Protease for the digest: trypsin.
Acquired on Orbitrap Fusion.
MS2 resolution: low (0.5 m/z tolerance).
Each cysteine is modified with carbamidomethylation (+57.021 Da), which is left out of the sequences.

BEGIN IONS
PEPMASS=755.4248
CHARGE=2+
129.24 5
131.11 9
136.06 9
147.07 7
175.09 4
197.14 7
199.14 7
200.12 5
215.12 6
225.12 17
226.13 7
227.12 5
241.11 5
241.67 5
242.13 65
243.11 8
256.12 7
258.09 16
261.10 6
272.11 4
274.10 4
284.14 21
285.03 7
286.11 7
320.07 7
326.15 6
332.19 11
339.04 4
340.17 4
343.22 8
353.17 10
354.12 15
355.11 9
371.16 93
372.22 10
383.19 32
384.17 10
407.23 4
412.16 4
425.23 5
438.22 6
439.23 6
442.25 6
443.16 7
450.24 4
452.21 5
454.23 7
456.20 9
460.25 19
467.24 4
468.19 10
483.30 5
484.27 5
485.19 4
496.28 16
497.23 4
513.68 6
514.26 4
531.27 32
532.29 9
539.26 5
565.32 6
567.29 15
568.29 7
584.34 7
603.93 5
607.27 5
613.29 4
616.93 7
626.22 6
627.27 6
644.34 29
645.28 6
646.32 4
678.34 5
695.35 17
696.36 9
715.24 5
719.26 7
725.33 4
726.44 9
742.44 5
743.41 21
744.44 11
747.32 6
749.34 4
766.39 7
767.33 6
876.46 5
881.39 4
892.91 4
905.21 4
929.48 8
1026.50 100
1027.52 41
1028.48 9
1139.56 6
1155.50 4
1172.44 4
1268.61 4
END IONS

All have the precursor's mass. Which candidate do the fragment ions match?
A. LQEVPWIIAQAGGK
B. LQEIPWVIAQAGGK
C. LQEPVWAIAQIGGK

Choose B, LQEIPWVIAQAGGK. How many b and y ions match? 11 for A, 16 for B and 9 for C.

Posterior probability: 99%
Marked peaks: 147.07 is y1, 225.12 is b2-NH3, 242.13 is b2, 261.10 is y3, 332.19 is y4, 343.22 is a3, 353.17 is b3-H2O, 354.12 is b3-NH3, 371.16 is b3, 442.25 is y5-H2O, 443.16 is y5-NH3, 456.20 is a4, 460.25 is y5, 467.24 is b4-NH3, 484.27 is b4, 531.27 is y6, 532.29 is y6+i, 644.34 is y7, 645.28 is y7+i, 726.44 is y8-NH3, 743.41 is y8, 744.44 is y8+i, 749.34 is b6-H2O, 929.48 is y9, 1026.50 is y10, 1027.52 is y10+i, 1139.56 is y11, 1268.61 is y12